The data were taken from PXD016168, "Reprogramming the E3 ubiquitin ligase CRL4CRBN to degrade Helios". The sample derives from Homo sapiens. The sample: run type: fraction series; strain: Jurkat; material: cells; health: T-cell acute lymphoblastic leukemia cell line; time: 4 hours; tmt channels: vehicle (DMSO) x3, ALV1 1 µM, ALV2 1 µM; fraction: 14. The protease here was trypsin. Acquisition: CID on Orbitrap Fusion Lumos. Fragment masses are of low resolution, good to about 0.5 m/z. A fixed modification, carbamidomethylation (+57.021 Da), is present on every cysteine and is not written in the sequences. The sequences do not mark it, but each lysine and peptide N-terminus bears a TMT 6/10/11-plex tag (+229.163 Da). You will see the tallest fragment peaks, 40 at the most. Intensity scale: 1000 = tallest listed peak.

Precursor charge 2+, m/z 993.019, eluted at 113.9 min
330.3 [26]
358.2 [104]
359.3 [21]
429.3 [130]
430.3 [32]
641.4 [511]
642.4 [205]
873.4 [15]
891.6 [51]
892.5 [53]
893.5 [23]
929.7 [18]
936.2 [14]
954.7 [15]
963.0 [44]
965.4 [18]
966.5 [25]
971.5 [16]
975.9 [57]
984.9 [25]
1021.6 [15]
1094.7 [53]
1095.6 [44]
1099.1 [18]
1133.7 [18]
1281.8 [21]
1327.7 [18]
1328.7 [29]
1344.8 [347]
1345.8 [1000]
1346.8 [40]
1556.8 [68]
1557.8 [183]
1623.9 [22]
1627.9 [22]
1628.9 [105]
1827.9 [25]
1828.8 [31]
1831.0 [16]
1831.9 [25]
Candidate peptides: {"QAPDPNLEWTQISTR": "90%"}
Calculated monoisotopic mass: 1984.0217 Da
Explained intensity: 47%
Backbone bonds with an ion: 5 of 14
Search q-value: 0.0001
Protein match: Mediator of RNA polymerase II transcription subunit 12-like protein (MED12L, Q86YW9)
Protein's organism: Homo sapiens
Residues whose order the peaks leave open: P3-D4, P5-N6, L7-E8, W9-R15
Matched peaks:
330.3 [26] a(1)
358.2 [104] b(1)
359.3 [21] b(1) isotope
429.3 [130] b(2)
430.3 [32] b(2) isotope
641.4 [511] b(4)
642.4 [205] b(4) isotope
873.4 [15] unknown
891.6 [51] y(7)
892.5 [53] unknown
893.5 [23] unknown
929.7 [18] unknown
936.2 [14] unknown
954.7 [15] unknown
963.0 [44] unknown
965.4 [18] unknown
966.5 [25] unknown
971.5 [16] unknown
975.9 [57] unknown
984.9 [25] unknown
1021.6 [15] unknown
1094.7 [53] b(8)
1095.6 [44] b(8) isotope
1099.1 [18] unknown
1133.7 [18] y(9)
1281.8 [21] unknown
1327.7 [18] y(11)-17
1328.7 [29] unknown
1344.8 [347] y(11)
1345.8 [1000] unknown
1346.8 [40] unknown
1556.8 [68] y(13)
1557.8 [183] unknown
1623.9 [22] unknown
1627.9 [22] y(14)
1628.9 [105] unknown
1827.9 [25] unknown
1828.8 [31] unknown
1831.0 [16] unknown
1831.9 [25] unknown